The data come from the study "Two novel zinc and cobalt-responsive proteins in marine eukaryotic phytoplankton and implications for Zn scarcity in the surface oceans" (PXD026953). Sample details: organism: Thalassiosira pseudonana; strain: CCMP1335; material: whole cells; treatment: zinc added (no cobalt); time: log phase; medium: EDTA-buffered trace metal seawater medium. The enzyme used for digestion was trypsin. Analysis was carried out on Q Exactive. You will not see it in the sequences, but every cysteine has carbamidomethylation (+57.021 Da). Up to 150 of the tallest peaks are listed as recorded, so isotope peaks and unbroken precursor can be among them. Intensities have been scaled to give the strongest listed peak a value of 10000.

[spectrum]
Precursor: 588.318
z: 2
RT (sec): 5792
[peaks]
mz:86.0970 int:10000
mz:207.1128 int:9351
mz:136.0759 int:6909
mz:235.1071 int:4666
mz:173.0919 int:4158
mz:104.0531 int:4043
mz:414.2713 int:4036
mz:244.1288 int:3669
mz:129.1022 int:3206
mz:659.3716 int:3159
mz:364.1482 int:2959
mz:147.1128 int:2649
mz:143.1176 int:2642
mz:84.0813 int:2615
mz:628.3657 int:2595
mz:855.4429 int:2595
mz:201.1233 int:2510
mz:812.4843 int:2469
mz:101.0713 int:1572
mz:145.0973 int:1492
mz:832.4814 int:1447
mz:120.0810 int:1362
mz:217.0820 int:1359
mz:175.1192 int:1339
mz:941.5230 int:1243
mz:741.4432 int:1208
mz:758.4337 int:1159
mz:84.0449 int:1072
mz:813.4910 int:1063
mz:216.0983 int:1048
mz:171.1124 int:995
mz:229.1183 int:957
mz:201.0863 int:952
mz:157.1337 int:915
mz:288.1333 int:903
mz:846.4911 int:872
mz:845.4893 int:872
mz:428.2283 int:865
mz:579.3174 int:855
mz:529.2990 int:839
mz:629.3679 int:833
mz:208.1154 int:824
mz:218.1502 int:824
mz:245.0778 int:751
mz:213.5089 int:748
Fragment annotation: 86.0970 (imm(L/I)) | 207.1128 (a2) | 136.0759 (imm(Y)) | 235.1071 (b2) | 173.0919 (internal EA-CO) | 414.2713 (y4) | 129.1022 (y1-H2O) | 364.1482 (b3) | 147.1128 (y1) | 143.1176 (internal VA-CO) | 84.0813 (imm(K-NH3)) | 628.3657 (y6) | 201.1233 (y2-NH3) | 812.4843 (y8) | 941.5230 (y9) | 741.4432 (y7) | 84.0449 (imm(E-H2O)) | 813.4910 (y8+i) | 171.1124 (internal VA) | 201.0863 (internal EA) | 579.3174 (precursor-H2O^2) | 529.2990 (y5) | 629.3679 (y6+i) | 208.1154 (a2+i) | 218.1502 (y2)
Rank 1: AYEALVDPVAK
Confidence in the match: near certain
Modifications: none; Formula: C54H86N12O17; Matched intensity: 70%; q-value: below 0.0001; Protein match: J domain-containing protein (THAPSDRAFT_26957, B8BTM0); Residues: 153-163; Measured neutral mass: 1174.621 Da